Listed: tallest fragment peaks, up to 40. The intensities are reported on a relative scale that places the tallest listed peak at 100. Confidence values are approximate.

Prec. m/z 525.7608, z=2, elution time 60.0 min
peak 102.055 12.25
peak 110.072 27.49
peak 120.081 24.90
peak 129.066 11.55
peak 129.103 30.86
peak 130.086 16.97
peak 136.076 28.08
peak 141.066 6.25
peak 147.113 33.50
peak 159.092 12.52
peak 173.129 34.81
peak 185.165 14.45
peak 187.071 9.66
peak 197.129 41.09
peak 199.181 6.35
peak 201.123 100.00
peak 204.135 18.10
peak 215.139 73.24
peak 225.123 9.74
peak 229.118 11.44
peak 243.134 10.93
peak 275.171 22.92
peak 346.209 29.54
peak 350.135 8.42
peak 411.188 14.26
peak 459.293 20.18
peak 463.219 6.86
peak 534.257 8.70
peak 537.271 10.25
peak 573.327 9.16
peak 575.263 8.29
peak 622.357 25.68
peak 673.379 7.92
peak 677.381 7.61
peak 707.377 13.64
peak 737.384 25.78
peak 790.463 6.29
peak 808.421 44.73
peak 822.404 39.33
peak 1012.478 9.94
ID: DIDGLSATMK (90%)
Modifications: none; Chemical formula: C43H75N11O17S; Calculated monoisotopic mass: 1049.5063 Da; Precursor mass error: +0.7 ppm; Matched intensity: 30%; Backbone bonds with an ion: 4 of 9; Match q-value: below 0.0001; Protein's organism: Mus musculus; Stretches of unproven order: D1-I2, G4-L5, S6-M9
Fragment annotation: y(1)-H2O+ at 129.103, y(1)-NH3+ at 130.086, y(1)+ at 147.113, a(2)+ at 201.123, b(2)+ at 229.118, y(5)+ at 537.271, y(7)+ at 707.377, y(8)+ at 822.404

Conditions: Sample: Mus musculus. Recorded for this sample: strain: C57BL/10J; extract: SDS lysate, MED FASP LysC and trypsin digest. Protease: trypsin. Mass spectrometer: Q Exactive HF. Fragmentation method: HCD.